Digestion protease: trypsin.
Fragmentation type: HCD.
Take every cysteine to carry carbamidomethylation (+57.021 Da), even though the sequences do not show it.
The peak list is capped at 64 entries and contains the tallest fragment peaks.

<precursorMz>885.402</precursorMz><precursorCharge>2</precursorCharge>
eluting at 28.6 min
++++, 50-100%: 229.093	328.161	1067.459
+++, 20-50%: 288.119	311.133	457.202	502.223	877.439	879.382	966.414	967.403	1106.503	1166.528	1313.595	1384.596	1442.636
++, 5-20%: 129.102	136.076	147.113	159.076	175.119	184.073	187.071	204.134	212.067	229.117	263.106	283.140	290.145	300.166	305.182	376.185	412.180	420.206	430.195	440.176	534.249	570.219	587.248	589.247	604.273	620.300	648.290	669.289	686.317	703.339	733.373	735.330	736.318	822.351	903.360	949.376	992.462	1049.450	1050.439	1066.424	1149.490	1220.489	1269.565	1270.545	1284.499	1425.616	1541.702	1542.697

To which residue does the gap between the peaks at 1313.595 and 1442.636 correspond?
The residue matching the gap of 129.041 is glutamate (E), residue mass 129.043.

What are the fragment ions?
y1-H2O+ at 129.102, y1+ at 147.113, int TG at 159.076, y2+ at 204.134, b2-NH3+ at 212.067, b2+ at 229.093, int VE at 229.117, a3+ at 300.166, y3+ at 305.182, b3-NH3+ at 311.133, b3+ at 328.161, int VEF at 376.185, y4+ at 420.206, b4-NH3+ at 440.176, b4+ at 457.202, y5+ at 534.249, b5-NH3+ at 587.248, b5+ at 604.273, y6+ at 648.290, b6-NH3+ at 686.317, b6+ at 703.339, y7+ at 735.330, y8+ at 822.351, y9+ at 879.382, y10-NH3+ at 949.376, y10+ at 966.414, y11-H2O+ at 1049.450, y11-NH3+ at 1050.439, y11+ at 1067.459, y12-NH3+ at 1149.490, y12+ at 1166.528, y13+ at 1313.595, y14-NH3+ at 1425.616, y14+ at 1442.636, y15+ at 1541.702, y15+ M+1 at 1542.697

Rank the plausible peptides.
#1 NNVEFVTSGSSNNDTGK (high)

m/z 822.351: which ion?
Assignment for m/z 822.351: y8+, i.e. the last 8 residues (SSNNDTGK), charge 1+.

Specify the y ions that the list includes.
y1, y2, y3, y4, y5, y6, y7, y8, y9, y10, y11, y12, y13, y14 and y15.